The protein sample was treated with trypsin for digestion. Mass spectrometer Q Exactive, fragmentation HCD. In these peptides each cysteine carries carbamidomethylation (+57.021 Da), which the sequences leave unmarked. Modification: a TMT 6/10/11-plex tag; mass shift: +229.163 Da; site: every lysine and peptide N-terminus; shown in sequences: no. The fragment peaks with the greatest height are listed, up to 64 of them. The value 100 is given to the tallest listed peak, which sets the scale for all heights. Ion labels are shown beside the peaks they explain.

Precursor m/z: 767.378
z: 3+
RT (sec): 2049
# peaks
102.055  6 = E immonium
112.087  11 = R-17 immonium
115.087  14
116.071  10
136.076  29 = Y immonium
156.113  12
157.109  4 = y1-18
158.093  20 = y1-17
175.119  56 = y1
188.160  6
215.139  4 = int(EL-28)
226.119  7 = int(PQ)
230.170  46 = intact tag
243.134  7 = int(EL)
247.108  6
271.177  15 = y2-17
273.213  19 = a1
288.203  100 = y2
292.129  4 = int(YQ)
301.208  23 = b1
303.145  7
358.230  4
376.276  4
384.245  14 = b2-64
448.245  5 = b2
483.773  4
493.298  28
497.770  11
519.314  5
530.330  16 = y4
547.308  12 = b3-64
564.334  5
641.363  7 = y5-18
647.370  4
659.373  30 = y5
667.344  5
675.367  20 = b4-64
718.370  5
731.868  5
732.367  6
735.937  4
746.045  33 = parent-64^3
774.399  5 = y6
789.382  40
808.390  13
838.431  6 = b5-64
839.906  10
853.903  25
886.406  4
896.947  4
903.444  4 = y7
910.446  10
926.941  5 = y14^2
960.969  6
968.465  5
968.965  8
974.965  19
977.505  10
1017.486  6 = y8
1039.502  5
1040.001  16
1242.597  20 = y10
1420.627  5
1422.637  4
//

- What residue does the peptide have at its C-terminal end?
  R = arginine.

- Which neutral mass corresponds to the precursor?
  Neutral mass = 3 × (m/z − 1.00728) = 2299.112 Da.

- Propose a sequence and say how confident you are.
  AM(ox)YQYRPQNEDELELR
P(correct): 0.99
Other candidates: n/a

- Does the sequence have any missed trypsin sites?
  Missed sites: 0.

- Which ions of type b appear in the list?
  b1 and b2.

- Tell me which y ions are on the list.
  y1, y2, y4, y5, y6, y7, y8, y10 and y14.